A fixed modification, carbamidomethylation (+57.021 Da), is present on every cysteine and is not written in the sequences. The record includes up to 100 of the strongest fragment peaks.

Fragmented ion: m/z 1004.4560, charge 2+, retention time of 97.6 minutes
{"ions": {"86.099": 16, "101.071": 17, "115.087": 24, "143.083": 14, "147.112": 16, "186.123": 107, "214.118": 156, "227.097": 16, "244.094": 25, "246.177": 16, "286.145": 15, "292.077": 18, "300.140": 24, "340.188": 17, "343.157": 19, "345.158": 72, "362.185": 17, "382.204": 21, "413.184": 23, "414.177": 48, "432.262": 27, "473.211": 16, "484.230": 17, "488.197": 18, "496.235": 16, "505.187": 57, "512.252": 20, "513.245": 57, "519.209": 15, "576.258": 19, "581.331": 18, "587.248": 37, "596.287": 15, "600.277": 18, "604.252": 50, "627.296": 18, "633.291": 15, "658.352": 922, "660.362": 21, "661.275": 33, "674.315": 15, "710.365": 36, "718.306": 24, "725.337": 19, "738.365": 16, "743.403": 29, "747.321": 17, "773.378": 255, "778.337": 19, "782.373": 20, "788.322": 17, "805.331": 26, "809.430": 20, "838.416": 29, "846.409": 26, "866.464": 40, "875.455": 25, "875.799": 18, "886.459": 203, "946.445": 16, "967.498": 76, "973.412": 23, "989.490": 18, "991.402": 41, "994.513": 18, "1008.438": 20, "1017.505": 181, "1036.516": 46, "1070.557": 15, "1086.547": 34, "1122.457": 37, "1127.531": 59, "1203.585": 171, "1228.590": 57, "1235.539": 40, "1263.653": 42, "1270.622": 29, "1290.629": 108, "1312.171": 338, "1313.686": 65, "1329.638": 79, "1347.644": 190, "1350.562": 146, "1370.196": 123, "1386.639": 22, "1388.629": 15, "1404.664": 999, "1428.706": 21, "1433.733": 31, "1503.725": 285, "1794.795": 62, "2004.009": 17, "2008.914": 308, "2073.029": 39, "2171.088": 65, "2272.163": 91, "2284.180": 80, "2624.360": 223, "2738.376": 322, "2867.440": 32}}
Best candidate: NVMCVGGSWMLDPEWVK
Assignment confidence: 99%
Modified residues: only the fixed ones; Formula: C89H134N22O25S3; Bond coverage: 14 of 16; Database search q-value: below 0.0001; Neutral mass: 2006.897 Da; Order not shown by the fragments: N1-V2, P13-E14
Fragment annotation: 86.099 is imm(L/I) | 147.112 is y1 | 186.123 is a2 | 214.118 is b2 | 246.177 is y2 | 292.077 is int MC | 345.158 is b3 | 413.184 is int PEW | 432.262 is y3 | 505.187 is b4 | 512.252 is int PEWV | 576.258 is a5 | 604.252 is b5 | 658.352 is y5 | 661.275 is b6 | 674.315 is y11(2+) | 718.306 is b7 | 773.378 is y6 | 805.331 is b8 | 886.459 is y7 | 973.412 is b9-H2O | 991.402 is b9 | 1017.505 is y8 | 1122.457 is b10 | 1203.585 is y9 | 1235.539 is b11 | 1290.629 is y10 | 1329.638 is y11-H2O | 1347.644 is y11 | 1350.562 is b12 | 1386.639 is y12-H2O | 1404.664 is y12 | 1503.725 is y13 | 1794.795 is y15

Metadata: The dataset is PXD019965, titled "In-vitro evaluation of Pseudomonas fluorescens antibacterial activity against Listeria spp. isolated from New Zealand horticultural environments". Taxonomy: Pseudomonas fluorescens. Conditions of this sample: material: cells; medium: BHI broth; time: 24 h growth; extract: whole-cell lysate, tryptic digest. Digested with trypsin. MS instrument: TripleTOF 6600.